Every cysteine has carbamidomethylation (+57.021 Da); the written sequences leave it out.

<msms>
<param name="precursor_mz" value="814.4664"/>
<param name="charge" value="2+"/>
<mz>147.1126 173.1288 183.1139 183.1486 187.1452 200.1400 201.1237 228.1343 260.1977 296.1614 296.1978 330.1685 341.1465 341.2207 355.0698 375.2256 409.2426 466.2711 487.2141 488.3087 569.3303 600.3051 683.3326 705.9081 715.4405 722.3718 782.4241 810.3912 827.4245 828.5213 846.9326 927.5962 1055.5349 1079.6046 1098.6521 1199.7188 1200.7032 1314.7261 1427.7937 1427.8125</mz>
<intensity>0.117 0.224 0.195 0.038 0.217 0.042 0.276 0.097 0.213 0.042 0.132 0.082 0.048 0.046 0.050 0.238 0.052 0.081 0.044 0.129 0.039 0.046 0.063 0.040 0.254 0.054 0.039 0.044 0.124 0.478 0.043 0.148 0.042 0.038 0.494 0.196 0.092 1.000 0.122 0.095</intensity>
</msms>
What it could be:
1) VTIN(deam)TGNVLNLIDIK [firm, 98%]
PTMs: deamidation on N4 | Precursor mass error: -0.6 ppm | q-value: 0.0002 | Precursor neutral mass: 1626.918 Da | Residues the ladder does not order: V1-T2, G6-N7, N10-L11
Peaks accounted for:
147.1126  y1+
260.1977  y2+
375.2256  y3+
488.3087  y4+
715.4405  y6+
828.5213  y7+
927.5962  y8+
1098.6521  y10+
1199.7188  y11+
1314.7261  y12+
1427.8125  y13+
201.1237  b2+
183.1139  b2-H2O+
296.1978  b3-H2O+
683.3326  b7-H2O+
173.1288  a2+
200.1400  int. LN-CO
228.1343  int. LN
330.1685  int. TIN(deam)
341.2207  int. LNL

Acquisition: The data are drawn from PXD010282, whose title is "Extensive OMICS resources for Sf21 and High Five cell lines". Species listed for the study: Spodoptera frugiperda and Trichoplusia ni. The sample: strain: High Five; material: cells; extract: tryptic peptides, high pH reversed-phase prefractionated; method: MaxQuant Andromeda peak list, HCD FTMS. Digestion of the proteins employed trypsin. Fragment m/z values are singly charged equivalents where a charge could be assigned, and as recorded otherwise.